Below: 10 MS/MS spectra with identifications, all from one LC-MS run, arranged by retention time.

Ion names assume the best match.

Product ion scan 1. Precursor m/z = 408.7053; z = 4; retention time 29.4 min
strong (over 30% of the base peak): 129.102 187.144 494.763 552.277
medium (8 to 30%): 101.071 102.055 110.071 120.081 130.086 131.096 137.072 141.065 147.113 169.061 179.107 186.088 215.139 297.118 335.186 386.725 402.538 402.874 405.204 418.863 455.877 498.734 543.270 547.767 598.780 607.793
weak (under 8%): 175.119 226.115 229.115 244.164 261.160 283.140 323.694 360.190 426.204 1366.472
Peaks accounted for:
147.113	y1
244.164	y2
386.725	y6²⁺
494.763	y8²⁺
552.277	y9²⁺
215.139	b2
129.102	y1-H2O
130.086	y1-NH3
543.270	y9-H2O²⁺
607.793	y10-NH3²⁺
187.144	a2
186.088	int(GQ)
101.071	imm Q
102.055	imm E
Possible sequences: {"TIEGQDTDRTDRPK": "90%"}
Formula: C65H110N22O27 | Matched intensity: 56% | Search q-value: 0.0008 | Protein's organism: Physcomitrium patens | Observed mass: 1630.792 Da | Residues whose order the peaks leave open: T1-I2, E3-Q5, T7-D8, R9-R12

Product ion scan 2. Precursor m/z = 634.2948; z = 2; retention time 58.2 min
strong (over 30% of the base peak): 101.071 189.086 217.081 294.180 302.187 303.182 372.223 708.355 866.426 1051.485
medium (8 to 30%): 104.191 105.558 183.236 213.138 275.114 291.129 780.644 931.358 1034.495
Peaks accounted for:
294.180	y2
708.355	y6
866.426	y8
217.081	b2
189.086	a2
101.071	imm Q
Possible sequences: {"SEGQGTPTTDFK": "90%"}
Formula: C53H82N14O22 | Matched intensity: 44% | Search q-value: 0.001 | Protein's organism: Physcomitrium patens | Observed mass: 1266.575 Da | Residues whose order the peaks leave open: S1-E2, G3-Q4, G5-T6, P7-D10, F11-K12

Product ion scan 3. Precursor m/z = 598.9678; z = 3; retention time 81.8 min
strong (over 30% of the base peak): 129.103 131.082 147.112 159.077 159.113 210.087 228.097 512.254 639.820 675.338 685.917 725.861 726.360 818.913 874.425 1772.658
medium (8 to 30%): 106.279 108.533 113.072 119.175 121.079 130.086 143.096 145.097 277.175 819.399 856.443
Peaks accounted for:
147.112	y1
874.425	y8
639.820	y11²⁺
675.338	y12²⁺
725.861	y13²⁺
818.913	y15²⁺
159.077	b2
129.103	y1-H2O
130.086	y1-NH3
228.097	b3-H2O
131.082	a2
726.360	y13²⁺ 13C
Possible sequences: {"GTSVTAFEKDDQGNVVK": "90%"}
Formula: C76H123N21O29 | Matched intensity: 58% | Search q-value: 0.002 | Protein's organism: Physcomitrium patens | Observed mass: 1793.882 Da | Residues whose order the peaks leave open: G1-T2, S3-V4, F7-K9, D10-V16

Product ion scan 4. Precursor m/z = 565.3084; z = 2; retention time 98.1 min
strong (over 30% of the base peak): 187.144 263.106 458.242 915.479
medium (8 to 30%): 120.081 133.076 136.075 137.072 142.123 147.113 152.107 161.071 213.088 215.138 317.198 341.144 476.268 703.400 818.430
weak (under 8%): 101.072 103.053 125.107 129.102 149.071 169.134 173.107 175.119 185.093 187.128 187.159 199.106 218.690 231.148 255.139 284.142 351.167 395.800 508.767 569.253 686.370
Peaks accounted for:
147.113	y1
476.268	y4
703.400	y6
818.430	y7
915.479	y8
458.242	y8²⁺
508.767	y9²⁺
215.138	b2
129.102	y1-H2O
686.370	y6-NH3
187.144	a2
185.093	int(PD-CO)
199.106	int(TP)
213.088	int(PD)
341.144	int(PDQ)
569.253	int(PDQVE)
101.072	imm Q
Possible sequences: {"LTPDQVESLK": "99%"}
Formula: C49H84N12O18 | Matched intensity: 59% | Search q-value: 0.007 | Protein's organism: Physcomitrium patens | Observed mass: 1128.602 Da | Residues whose order the peaks leave open: Q5-V6, E7-L9

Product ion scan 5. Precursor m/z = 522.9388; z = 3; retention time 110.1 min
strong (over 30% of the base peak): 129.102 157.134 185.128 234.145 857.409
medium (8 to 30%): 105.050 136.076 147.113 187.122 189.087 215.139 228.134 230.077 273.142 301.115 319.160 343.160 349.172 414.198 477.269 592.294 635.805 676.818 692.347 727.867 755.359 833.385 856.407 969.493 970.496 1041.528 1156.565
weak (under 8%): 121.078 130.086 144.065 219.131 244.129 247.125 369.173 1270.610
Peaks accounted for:
147.113	y1
234.145	y2
349.172	y3
477.269	y4
592.294	y5
755.359	y6
856.407	y7
969.493	y8
185.128	b2
129.102	y1-H2O
130.086	y1-NH3
369.173	y6-H2O²⁺
157.134	a2
215.139	int(LT)
228.134	int(LN)
230.077	int(ND)
244.129	int(DK)
301.115	int(NDA)
343.160	int(LND)
414.198	int(ALND)
136.076	imm Y
Possible sequences: {"LALNDALTYDKDSK": "99%"}
Formula: C68H111N17O25 | Matched intensity: 66% | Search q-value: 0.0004 | Observed mass: 1565.795 Da | Residues whose order the peaks leave open: L1-A2, L3-A6

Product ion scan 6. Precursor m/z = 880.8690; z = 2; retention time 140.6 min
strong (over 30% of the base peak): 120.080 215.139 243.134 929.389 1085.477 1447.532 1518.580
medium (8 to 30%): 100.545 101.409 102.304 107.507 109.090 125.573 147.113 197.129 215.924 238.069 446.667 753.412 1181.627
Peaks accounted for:
147.113	y1
929.389	y7
1085.477	y9
243.134	b2
215.139	a2
120.080	imm F
Possible sequences: {"EIASDC[Carbamidomethyl]GVDFDEFEK": "90%"}
Formula: C75H109N17O30S | Matched intensity: 48% | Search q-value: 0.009 | Protein's organism: Physcomitrium patens | Observed mass: 1759.723 Da | Residues whose order the peaks leave open: E1-I2, A3-C6, G7-V8, D9-E14

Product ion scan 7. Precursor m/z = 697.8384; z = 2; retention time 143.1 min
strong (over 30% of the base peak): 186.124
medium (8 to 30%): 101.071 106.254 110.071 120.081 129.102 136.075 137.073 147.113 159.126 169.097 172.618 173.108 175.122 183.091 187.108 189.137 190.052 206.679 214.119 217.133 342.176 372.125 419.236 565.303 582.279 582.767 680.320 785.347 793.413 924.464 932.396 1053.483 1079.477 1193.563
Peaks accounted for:
147.113	y1
565.303	y5
680.320	y6
793.413	y7
924.464	y8
1053.483	y9
214.119	b2
342.176	b3
129.102	y1-H2O
582.279	y10-H2O²⁺
582.767	y10-NH3²⁺
186.124	a2
101.071	imm Q
120.081	imm F
Possible sequences: {"NVQEMLDFAAEK": "99%"}
Formula: C60H95N15O21S | Matched intensity: 52% | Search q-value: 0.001 | Protein's organism: Physcomitrium patens | Observed mass: 1393.662 Da | Residues whose order the peaks leave open: N1-V2, F8-E11

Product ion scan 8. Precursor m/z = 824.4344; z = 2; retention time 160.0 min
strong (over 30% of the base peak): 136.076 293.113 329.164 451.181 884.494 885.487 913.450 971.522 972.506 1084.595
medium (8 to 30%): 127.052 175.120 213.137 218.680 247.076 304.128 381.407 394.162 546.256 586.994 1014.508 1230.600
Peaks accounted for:
175.120	y1
884.494	y8
971.522	y9
1084.595	y10
451.181	b4
304.128	b3-H2O
546.256	b5-H2O
293.113	int(YE)
394.162	int(TYE)
136.076	imm Y
Possible sequences: {"GTYEILSPDDIGLVR": "90%"}
Formula: C73H118N18O25 | Matched intensity: 64% | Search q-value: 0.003 | Protein's organism: Physcomitrium patens | Observed mass: 1646.854 Da | Residues whose order the peaks leave open: G1-E4, P8-V14

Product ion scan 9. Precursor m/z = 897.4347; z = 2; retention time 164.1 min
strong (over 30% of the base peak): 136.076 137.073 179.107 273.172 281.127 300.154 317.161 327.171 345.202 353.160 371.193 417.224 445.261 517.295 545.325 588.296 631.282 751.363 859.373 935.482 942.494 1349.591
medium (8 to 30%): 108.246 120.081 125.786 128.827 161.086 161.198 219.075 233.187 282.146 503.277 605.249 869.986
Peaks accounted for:
588.296	y5
751.363	y6
935.482	y8
300.154	b3
371.193	b4
631.282	b6
859.373	b8
282.146	b3-H2O
136.076	imm Y
Possible sequences: {"[Acetyl]-GSIAMEEVAIYPSEQK": "90%"}
Formula: C78H124N18O28S | Matched intensity: 33% | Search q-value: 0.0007 | Protein's organism: Physcomitrium patens | Observed mass: 1792.855 Da | Residues whose order the peaks leave open: G1-I3, M5-E6, E7-V8, A9-I10, P12-K16

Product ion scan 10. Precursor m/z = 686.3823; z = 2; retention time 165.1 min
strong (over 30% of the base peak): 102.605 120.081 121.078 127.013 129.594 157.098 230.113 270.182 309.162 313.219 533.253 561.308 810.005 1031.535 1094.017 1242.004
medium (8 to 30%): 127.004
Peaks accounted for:
561.308	y5
1031.535	y9
157.098	b2
270.182	b3
Possible sequences: {"GVLADILEPIM[Oxidation]GK": "90%"}
Formula: C61H106N14O19S | Matched intensity: 25% | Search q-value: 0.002 | Protein's organism: Physcomitrium patens | Observed mass: 1370.750 Da | Residues whose order the peaks leave open: G1-V2, D5-E8, P9-K13

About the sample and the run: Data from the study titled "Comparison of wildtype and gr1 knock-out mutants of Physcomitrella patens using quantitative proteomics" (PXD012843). Taxonomy: Physcomitrium patens. 15N metabolic labelling of protonema, mill homogenisation, SDS extraction, FASP tryptic digestion; nanoLC C18 50 cm gradient on Q Exactive Plus, positive mode, top-12 HCD data-dependent acquisition. Sample conditions: material: protonema; treatment: low light; mixed genotypes: wild type background (plastid roGFP2 sensor line) and gr1 knockout. Digested with trypsin. Fragmentation used: HCD.